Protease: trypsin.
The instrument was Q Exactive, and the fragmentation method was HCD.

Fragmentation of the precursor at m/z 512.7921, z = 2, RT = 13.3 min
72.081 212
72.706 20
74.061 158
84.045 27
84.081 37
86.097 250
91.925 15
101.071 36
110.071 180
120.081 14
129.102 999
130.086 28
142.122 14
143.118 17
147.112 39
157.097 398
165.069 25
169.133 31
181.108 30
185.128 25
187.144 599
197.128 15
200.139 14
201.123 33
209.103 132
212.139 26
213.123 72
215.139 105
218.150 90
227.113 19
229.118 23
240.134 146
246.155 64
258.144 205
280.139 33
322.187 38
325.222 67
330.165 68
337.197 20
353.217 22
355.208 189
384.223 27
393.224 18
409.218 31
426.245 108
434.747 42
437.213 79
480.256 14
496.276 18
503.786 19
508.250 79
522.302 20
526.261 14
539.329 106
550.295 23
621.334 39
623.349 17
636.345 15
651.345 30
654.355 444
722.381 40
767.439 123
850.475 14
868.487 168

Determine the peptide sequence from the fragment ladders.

The precursor at m/z 512.7921 with charge 2+ has a neutral mass of 1023.570 Da.

The y series goes from the C-terminus, and its starting value is water plus a proton (19.018):
y1 147.112: +128.094 = K
y2 218.150: +71.038 = A
y3 355.208: +137.058 = H
y4 426.245: +71.037 = A
y5 539.329: +113.084 = L/I
y6 654.355: +115.026 = D
y7 767.439: +113.084 = L/I
y8 868.487: +101.048 = T
From the last y ion to the whole peptide (MH+): 156.09 = a gap that could be R, or G + V

b series (read from the N-terminus; start 1.007, a proton):
b ion 157.097: +156.090 = a gap that could be R, or G + V
b ion 258.144: +101.047 = T

So far the sequence reads {156.090}TLDLAHAK, with masses in place of the unread parts. Each L may be isoleucine.

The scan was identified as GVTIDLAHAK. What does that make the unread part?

156.090: GV, 156.090 by calculation
Its calculated mass is 1023.571 Da, and the precursor gives 1023.570.

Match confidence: 0.99
Explained peaks: 129.102 [a2]; 187.144 [TI-28 internal]; 654.355 [y6]; 157.097 [b2]; 86.097 [Imm-L/I]; 72.081 [Imm-V]; 258.144 [b3]; 355.208 [y3]; 110.071 [Imm-H]; 868.487 [y8]; 74.061 [Imm-T]; 240.134 [b3-18]; 209.103 [AH internal]; 767.439 [y7]; 426.245 [y4]; 539.329 [y5]; 215.139 [TI internal]; 218.150 [y2]; 437.213 [DLAH internal]; 330.165 [TID internal]; 434.747 [y8^2]; 147.112 [y1]; 322.187 [LAH internal]; 84.081 [Imm-K-17]; 201.123 [y2-17]; 280.139 [AHA internal]; 409.218 [y4-17]; 181.108 [AH-28 internal]; 130.086 [y1-17]; 384.223 [y7^2]; 185.128 [LA internal]; 229.118 [ID internal]; 353.217 [b4-18]; 337.197 [y3-18]; 522.302 [y5-17]; 503.786 [precursor-18^2]; 393.224 [LAHA internal]; 197.128 [TI-18 internal]; 636.345 [y6-18]; 200.139 [y2-18]; 850.475 [y8-18]